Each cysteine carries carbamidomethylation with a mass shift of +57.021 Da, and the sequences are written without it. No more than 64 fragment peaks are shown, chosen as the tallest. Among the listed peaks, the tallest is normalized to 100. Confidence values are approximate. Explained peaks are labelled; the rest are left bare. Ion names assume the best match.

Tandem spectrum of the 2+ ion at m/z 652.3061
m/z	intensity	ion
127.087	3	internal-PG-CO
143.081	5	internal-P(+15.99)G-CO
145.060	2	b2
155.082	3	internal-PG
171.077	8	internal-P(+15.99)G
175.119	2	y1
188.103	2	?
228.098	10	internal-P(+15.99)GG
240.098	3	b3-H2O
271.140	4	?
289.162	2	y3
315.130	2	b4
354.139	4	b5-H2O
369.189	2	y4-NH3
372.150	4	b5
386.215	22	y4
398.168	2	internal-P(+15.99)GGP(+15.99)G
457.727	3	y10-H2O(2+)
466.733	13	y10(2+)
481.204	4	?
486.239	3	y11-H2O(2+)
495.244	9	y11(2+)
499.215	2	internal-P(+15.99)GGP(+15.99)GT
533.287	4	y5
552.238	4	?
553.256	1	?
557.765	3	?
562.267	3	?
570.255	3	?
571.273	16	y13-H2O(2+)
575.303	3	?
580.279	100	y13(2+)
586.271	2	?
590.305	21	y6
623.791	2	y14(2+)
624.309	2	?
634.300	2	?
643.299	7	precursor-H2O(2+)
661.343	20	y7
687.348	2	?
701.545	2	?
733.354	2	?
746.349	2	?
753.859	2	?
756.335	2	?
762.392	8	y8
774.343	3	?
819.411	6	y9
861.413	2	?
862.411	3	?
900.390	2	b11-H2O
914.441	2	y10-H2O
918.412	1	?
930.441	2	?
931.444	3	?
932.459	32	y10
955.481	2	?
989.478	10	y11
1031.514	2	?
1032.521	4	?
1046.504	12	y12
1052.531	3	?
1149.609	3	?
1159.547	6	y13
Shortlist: {"GSP(+15.99)GGP(+15.99)GTAGFPGGR": 0.90}
Modified residues: oxidation on P3 and oxidation on P6 | Chemical formula: C54H82N18O20 | Calculated monoisotopic mass: 1302.5953 Da | Share of listed intensity explained: 83% | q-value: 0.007 | Species: Mus musculus | Measured neutral mass: 1302.598 Da | Residues whose order the peaks leave open: none

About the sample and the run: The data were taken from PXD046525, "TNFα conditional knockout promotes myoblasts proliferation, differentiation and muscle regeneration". Sample origin: Mus musculus. Recorded for this sample: material: primary myoblasts; genotype: floxed control (Tnf flox); time: 2 days differentiation; extract: nuclear protein fraction. Digestion protease: trypsin. Which instrument and fragmentation? Orbitrap Exploris 480 and HCD.